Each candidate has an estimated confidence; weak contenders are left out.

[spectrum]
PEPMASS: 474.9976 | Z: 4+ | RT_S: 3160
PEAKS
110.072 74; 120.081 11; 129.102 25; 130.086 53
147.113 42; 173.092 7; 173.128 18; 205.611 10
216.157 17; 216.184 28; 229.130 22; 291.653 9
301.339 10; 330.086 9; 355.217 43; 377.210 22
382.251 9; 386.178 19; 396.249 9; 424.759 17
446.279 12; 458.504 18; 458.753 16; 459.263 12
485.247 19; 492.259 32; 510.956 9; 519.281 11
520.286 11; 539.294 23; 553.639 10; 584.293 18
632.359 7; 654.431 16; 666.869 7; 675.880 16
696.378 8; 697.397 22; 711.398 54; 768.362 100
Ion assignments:
mz,ion
147.113,y1 +K
377.210,y10+++
386.178,b4
485.247,b5 +V
291.653,b6++ +P
768.362,b8 +AD
519.281,b10++ +LR
632.359,b12++ +II
675.880,b13++ +S
711.398,b14++ +A
520.286,b15+++ +H
539.294,b16+++ +G
584.293,b17+++ +C(diox)
129.102,y1-H2O
130.086,y1-NH3
666.869,b13-H2O++
330.086,internal-HGC(diox)
110.072,immonium H
Top candidate: GGDRVPADLRIISAHGC(diox)K
Posterior probability: 85%
Chemical formula: C78H133N27O26S; Calculated monoisotopic mass: 1895.9636 Da; Explained intensity: 59%; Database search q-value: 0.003; Taxon: Mus musculus; Precursor neutral mass: 1895.961 Da; Residues whose order the peaks leave open: G1-R4, A7-D8, L9-R10

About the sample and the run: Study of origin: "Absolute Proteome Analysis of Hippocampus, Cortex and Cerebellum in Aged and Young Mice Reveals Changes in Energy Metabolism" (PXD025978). Biological source: Mus musculus. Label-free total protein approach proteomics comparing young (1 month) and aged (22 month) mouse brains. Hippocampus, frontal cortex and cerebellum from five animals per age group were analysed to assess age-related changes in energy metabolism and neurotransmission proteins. Sample details: strain: C57BL/10J; extract: SDS lysate, MED FASP LysC and trypsin digest. The protease here was trypsin. Fragmentation by HCD; spectra measured on Q Exactive HF.